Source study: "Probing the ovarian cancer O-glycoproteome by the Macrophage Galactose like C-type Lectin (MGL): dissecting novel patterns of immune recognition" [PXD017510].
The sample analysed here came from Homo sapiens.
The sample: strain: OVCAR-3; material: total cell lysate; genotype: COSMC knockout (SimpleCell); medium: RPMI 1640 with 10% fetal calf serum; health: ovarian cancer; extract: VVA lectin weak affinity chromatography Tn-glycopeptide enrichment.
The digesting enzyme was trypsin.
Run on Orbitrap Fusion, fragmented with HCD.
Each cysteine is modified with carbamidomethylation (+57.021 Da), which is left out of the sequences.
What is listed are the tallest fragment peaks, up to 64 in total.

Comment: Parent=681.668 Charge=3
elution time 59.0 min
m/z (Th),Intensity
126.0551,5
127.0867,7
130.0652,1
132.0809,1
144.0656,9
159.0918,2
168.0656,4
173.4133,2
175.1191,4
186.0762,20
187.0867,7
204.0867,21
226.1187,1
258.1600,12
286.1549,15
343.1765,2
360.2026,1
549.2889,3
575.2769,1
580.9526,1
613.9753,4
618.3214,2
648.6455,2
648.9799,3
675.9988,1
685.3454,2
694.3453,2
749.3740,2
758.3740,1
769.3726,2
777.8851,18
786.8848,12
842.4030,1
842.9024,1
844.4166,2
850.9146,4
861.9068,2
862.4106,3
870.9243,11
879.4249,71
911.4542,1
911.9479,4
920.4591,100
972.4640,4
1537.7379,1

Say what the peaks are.
175.12	y1+ +R
618.32	y5+
844.42	y7+ +PE
549.29	y9++ +PR
694.35	y10++ +S[HexNAc]
758.37	y11++ +Q
786.88	y12++ +G
850.91	y13++ +Q
879.42	y14++ +G
972.46	y15++ +W
648.65	y15+++
286.15	b2+ +VW
343.18	b3+ +G
685.35	y10-H2O++
749.37	y11-H2O++
777.89	y12-H2O++
842.40	y13-NH3++
861.91	b14-NH3++
258.16	a2+
676.00	parent-NH3+++
159.09	Imm-W
648.98	y15+++ isotope
842.90	y13-NH3++ isotope
862.41	b14-NH3++ isotope

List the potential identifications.
VWGQGQS[HexNAc]PRPENSLER [very likely]